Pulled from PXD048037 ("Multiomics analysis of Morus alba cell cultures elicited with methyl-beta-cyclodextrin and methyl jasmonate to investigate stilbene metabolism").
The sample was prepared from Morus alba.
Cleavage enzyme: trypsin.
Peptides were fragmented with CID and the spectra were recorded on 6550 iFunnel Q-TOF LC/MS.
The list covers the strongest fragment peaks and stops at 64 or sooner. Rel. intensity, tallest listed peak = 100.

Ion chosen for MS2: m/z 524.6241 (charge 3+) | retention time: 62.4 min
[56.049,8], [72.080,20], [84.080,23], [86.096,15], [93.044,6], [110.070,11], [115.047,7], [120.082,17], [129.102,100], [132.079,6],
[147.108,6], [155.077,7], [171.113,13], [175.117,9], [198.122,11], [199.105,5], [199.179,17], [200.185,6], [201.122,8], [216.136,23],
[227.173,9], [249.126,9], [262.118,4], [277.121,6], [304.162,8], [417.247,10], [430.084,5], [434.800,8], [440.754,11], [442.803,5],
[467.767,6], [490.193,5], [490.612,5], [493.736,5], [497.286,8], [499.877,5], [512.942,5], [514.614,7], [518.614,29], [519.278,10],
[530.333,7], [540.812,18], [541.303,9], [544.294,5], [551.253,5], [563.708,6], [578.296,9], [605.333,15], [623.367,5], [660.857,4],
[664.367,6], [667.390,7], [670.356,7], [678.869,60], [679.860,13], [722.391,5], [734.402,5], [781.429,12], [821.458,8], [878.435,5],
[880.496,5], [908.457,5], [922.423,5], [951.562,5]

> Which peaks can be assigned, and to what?
y1 +R = 175.12; y2 +E = 304.16; y3 +I = 417.25; y4 +L = 530.33; y5 +H = 667.39; y6 +N = 781.43; y7 +V = 880.50; y7 2+ = 440.75; y8 2+ +L = 497.29; y9 2+ +S = 540.81; y10 2+ +E = 605.33; y11 2+ +F = 678.87; b2 +SK = 216.14; y11-NH3 2+ = 670.36; y12-NH3 2+ = 734.40; b2-H2O = 198.12; b2-NH3 = 199.11; prec-H2O 3+ = 518.61; int. SL = 201.12; int. FE = 277.12; imm. V = 72.08; imm. K-NH3 = 84.08; imm. L/I = 86.10; imm. H = 110.07; imm. F = 120.08

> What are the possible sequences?
SKFESLVNHLIER [0.99]

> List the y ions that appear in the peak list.
y1, y2, y3, y4, y5, y6, y7, y8, y9, y10 and y11.

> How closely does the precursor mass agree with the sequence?
Calculated m/z 524.6229 implies an error of +2.4 ppm.